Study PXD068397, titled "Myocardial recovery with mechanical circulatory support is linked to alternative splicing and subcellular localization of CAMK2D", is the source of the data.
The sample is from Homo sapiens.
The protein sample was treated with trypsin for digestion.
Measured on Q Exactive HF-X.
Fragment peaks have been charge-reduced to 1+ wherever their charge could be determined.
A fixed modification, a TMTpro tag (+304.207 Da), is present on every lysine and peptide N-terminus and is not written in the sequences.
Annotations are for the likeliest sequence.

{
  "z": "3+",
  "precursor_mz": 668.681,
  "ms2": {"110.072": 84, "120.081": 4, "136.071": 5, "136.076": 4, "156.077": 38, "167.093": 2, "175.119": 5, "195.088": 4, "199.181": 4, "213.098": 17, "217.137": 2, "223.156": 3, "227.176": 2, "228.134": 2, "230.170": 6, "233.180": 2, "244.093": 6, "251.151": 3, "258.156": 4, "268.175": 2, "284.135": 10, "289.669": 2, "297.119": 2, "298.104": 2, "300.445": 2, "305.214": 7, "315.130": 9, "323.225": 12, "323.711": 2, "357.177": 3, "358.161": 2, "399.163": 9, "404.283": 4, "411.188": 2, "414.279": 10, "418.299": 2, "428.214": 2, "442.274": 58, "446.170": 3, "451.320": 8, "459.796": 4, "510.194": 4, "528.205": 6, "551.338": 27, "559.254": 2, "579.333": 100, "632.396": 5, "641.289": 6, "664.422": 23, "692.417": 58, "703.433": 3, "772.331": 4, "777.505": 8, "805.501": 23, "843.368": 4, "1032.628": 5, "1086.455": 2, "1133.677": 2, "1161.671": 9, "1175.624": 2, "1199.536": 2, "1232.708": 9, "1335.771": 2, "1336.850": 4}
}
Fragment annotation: {"y1 +H": 156.077, "y2 +G": 213.098, "y3 +A": 284.135, "y4 +D": 399.163, "y5 +E": 528.205, "y6 +L": 641.289, "y7 +M": 772.331, "y8 +A": 843.368, "y10 +NE": 1086.455, "y11 +I": 1199.536, "b1 +H": 442.274, "b2 +H": 579.333, "b3 +L": 692.417, "b4 +I": 805.501, "b5++ +I": 459.796, "b6 +N": 1032.628, "b7 +E": 1161.671, "b8 +A": 1232.708, "y2-H2O": 195.088, "y5-H2O": 510.194, "a1": 414.279, "a2": 551.338, "a3": 664.422, "a4": 777.505, "a7": 1133.677, "internal LI-CO": 199.181, "internal HL-CO": 223.156, "internal LI": 227.176, "internal IN": 228.134, "internal NE": 244.093, "internal HL": 251.151, "internal NEA-H2O": 297.119, "internal NEA": 315.130, "internal INE": 357.177, "internal LED": 358.161, "internal INEA": 428.214, "internal NEAM": 446.170, "Imm-H": 110.072, "tag ion": 305.214}
Proposed peptides:
- HHLIINEAMLEDAGH, probability 99%
PTMs: only the fixed ones; Calculated mass: 2003.0219 Da; Explained intensity: 87%; Bonds covered: 14 of 14; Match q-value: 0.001; Species: Homo sapiens; Measured neutral mass: 2003.021 Da; Order not shown by the fragments: none